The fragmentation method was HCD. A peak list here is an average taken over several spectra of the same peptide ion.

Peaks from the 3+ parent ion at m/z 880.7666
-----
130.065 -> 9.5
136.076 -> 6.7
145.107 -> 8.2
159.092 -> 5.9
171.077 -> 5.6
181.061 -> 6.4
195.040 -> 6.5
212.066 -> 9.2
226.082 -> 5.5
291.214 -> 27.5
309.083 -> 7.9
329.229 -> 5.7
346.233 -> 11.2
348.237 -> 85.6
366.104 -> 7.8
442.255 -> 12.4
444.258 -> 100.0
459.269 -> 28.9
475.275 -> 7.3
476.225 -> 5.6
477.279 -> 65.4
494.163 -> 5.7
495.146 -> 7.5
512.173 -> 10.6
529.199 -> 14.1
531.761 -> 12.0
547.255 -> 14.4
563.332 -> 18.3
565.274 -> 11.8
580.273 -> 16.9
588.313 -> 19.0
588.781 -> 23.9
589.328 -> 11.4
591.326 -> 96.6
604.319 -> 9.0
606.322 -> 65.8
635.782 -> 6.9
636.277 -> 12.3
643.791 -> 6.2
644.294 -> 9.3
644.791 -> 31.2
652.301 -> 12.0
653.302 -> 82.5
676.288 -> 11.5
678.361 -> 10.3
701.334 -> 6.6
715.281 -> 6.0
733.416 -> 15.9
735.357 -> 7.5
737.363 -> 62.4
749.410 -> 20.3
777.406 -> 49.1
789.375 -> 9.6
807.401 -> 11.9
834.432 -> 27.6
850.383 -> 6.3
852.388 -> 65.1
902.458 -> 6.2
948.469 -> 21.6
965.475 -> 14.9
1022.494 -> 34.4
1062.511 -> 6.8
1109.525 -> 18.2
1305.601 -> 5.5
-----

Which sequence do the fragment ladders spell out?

Precursor m/z 880.7666, charge 3+, neutral mass 2639.278 Da.

The y ions, taken from the C-terminus, build up from water plus a proton (19.018):
y1 291.214: +272.196 = K(+144.10)
y2 348.237: +57.023 = G
y3 477.279: +129.042 = E
y4 606.322: +129.043 = E
y5 737.363: +131.041 = M
y6 852.388: +115.025 = D
y7 965.475: +113.087 = L/I
y8 1022.494: +57.019 = G
y9 1109.525: +87.031 = S
How far from the last y ion to MH+? 1530.76 = residues left unassigned

b-ion ladder, read starting at the N-terminus, from a single proton (1.007):
b2 329.229: +328.222 = a gap consistent with A + L/I, after taking off the terminal +144.10
b3 444.258: +115.029 = D
b4 591.326: +147.068 = F
b5 777.406: +186.080 = W
b6 834.432: +57.026 = G
b7 948.469: +114.037 = N
b8 1062.511: +114.042 = N
b10 1305.601: +243.090 = a gap consistent with D + Q, or E + N, or G + W

Given the precursor mass, the b ion at 1305.601 and the y ion at 1109.525 break bonds that are 226.17 apart: a gap consistent with L/I + L/I

Reading, N- to C-terminus: [gap 328.222]DFWGNN[gap 243.090][gap 226.17]SGLDMEEGK[+144.1021] (unresolved stretches are given as masses). Mass does not tell L from I, so L stands for either.

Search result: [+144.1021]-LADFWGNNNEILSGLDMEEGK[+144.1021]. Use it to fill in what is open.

[+144.1021]-LA weighs 328.223, for the gap of 328.222.
NE weighs 243.086, for the gap of 243.090.
IL weighs 226.168, for the gap of 226.17.
Calculated mass 2639.278 Da; observed 2639.278 Da.

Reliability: almost certain
Marked peaks: 145.107 (whole tag), 159.092 (Imm-W), 291.214 (y1), 329.229 (b2), 348.237 (y2), 444.258 (b3), 459.269 (y3-H2O), 477.279 (y3), 563.332 (a4), 588.313 (y4-H2O), 591.326 (b4), 606.322 (y4), 737.363 (y5), 749.410 (a5), 777.406 (b5), 834.432 (b6), 852.388 (y6), 948.469 (b7), 965.475 (y7), 1022.494 (y8), 1062.511 (b8), 1109.525 (y9), 1305.601 (b10)